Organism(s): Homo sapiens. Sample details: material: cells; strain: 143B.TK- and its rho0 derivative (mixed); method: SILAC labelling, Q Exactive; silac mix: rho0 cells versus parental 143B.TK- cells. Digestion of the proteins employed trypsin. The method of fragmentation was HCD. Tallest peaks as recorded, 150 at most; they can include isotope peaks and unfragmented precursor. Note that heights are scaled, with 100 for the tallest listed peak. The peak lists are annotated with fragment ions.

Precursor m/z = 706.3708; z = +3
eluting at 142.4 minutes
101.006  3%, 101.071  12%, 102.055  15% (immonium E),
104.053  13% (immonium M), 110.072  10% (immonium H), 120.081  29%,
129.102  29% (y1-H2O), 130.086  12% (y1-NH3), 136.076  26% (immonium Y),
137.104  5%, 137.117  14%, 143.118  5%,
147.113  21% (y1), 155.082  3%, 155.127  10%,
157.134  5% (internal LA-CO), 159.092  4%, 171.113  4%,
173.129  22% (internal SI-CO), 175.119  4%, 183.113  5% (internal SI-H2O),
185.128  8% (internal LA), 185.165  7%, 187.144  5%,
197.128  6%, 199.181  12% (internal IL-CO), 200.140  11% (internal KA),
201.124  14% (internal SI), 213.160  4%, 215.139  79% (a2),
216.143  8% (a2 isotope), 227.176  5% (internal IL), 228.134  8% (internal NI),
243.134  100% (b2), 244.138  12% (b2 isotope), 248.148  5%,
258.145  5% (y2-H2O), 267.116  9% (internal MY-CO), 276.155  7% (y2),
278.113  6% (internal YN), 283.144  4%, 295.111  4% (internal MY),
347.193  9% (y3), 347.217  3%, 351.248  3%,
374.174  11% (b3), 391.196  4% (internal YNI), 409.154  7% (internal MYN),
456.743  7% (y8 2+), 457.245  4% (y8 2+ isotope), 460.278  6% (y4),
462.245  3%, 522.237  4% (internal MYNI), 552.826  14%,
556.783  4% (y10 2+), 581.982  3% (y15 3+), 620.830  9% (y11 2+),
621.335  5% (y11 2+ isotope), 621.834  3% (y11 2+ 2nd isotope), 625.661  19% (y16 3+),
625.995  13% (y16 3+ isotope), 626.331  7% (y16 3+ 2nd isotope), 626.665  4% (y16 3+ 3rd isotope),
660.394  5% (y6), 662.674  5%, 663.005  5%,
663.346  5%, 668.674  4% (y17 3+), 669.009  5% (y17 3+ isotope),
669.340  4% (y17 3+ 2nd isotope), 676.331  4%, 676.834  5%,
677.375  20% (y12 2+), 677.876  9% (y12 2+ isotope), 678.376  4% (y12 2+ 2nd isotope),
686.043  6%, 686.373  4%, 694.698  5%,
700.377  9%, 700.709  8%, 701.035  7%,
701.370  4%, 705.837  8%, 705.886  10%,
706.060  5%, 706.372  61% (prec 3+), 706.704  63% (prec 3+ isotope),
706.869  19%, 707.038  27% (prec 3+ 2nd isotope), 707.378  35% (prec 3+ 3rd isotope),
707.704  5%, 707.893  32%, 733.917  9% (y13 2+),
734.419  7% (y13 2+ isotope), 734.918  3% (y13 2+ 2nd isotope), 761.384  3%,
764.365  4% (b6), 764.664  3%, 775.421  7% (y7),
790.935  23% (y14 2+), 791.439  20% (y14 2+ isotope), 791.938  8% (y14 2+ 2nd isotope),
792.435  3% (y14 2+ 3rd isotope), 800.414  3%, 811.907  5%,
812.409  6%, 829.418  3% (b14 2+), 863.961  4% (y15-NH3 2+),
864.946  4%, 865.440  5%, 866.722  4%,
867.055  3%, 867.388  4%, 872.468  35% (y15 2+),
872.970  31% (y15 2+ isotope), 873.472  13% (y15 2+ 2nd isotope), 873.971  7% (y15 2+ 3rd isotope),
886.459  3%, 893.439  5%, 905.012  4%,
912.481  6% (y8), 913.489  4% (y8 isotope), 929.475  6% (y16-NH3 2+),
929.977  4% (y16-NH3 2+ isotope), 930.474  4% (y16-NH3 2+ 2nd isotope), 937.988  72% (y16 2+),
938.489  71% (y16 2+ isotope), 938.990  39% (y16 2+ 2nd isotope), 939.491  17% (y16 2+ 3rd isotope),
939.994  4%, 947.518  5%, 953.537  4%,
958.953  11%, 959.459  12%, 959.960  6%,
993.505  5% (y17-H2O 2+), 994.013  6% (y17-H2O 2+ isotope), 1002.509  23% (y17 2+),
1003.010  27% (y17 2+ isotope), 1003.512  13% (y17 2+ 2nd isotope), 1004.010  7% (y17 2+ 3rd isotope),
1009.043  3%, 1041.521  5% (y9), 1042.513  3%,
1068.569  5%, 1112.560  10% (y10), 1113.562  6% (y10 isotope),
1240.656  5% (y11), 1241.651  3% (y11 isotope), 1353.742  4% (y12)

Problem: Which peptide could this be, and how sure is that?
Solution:
#1 LEMYNILKAEHDSILAEK | very high